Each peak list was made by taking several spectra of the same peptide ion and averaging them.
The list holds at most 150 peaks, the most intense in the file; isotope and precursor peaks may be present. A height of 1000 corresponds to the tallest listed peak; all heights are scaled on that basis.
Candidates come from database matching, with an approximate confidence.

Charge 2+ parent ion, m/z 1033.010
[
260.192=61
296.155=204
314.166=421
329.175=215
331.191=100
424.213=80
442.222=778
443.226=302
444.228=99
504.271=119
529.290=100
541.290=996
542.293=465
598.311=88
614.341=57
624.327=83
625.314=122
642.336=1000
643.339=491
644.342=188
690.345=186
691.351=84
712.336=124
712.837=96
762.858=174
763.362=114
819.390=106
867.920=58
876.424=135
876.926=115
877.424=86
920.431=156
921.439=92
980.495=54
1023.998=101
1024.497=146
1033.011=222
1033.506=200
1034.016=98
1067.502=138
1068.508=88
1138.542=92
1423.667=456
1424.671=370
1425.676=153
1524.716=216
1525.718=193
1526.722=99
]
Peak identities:
ion	m/z
y2	260.19
y4	504.27
y5	690.35
y6	819.39
y7	920.43
y8	1067.50
y9	1138.54
y12	1423.67
y12++	712.34
y13	1524.72
y13++	762.86
y15++	876.42
b3	314.17
b4	442.22
b5	541.29
b6	642.34
y15-NH3++	867.92
b3-H2O	296.16
b4-H2O	424.21
b6-H2O	624.33
b6-NH3	625.31
b10-H2O	980.50
a6	614.34
parent-H2O++	1024.00
parent-NH3++	1024.50
parent++	1033.01
internal-SLQ	329.18
b4 iso1	443.23
b4 iso2	444.23
b5 iso1	542.29
b6 iso1	643.34
b6 iso2	644.34
y5 iso1	691.35
y12++ iso1	712.84
y13++ iso1	763.36
y15++ iso1	876.93
y15++ iso2	877.42
y7 iso1	921.44
parent++ iso1	1033.51
parent++ iso2	1034.02
y8 iso1	1068.51
y12 iso1	1424.67
y12 iso2	1425.68
y13 iso1	1525.72
y13 iso2	1526.72
Rank 1: (+42.01)-ASLQVTPTSAFTEWN(+0.98)ELK
Confidence in the match: 99%
Modifications: acetylation on the N-terminus and deamidation on N15
Formula: C93H141N21O32
Theoretical neutral mass: 2064.0052 Da
Share of listed intensity explained: 97%
Residues the ladder does not order: A1-L3, P7-S9, N15-E16, L17-K18

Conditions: Species sampled: Zea mays. Tandem mass spectra were obtained by CID.